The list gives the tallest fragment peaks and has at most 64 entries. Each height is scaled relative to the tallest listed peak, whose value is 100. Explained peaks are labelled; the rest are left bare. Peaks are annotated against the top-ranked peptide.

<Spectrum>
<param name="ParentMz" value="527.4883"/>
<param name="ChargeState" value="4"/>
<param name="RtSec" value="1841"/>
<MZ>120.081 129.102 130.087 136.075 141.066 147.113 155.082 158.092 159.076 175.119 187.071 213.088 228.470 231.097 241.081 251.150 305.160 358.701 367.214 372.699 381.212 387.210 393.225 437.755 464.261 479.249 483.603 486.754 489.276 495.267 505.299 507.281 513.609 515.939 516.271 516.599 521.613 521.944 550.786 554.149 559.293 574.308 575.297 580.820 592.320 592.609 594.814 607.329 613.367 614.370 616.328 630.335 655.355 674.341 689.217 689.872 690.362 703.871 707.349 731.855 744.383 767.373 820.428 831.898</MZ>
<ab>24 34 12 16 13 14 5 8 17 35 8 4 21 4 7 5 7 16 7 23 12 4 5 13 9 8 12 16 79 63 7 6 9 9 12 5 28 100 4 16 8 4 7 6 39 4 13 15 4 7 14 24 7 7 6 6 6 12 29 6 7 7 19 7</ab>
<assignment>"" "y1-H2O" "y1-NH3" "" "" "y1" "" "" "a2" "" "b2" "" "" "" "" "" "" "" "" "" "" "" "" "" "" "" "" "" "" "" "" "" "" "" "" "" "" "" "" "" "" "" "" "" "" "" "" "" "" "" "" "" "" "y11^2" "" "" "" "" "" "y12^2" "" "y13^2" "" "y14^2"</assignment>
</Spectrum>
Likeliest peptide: GEEEEADLERKEAEESEK
Confidence: high, 90%
Monoisotopic mass: 2105.9237 Da
Mass error: +0.2 ppm
Explained intensity: 12%
Bonds covered: 6 of 17
From protein: Paired box protein Pax-3 (PAX3, P23760)
Protein positions: 165-182
Measured neutral mass: 2105.924 Da
Order not fixed by the main ion series: G1-E2, L8-E17
Likely also present: DRRPVHLDQAAFR/3 at m/z 527.62, with y1 (175.119) | y3 (393.225) | y4 (464.261) | y5 (592.320) | y6 (707.349) | y7 (820.428)

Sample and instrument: Source organism: Homo sapiens. Sample details: strain: HEK-293T; material: nuclear extract; extract: mNeonGreen-Trap immunoprecipitation. Enzyme used for proteolysis: trypsin. Instrument and fragmentation method: Orbitrap Exploris 480, HCD.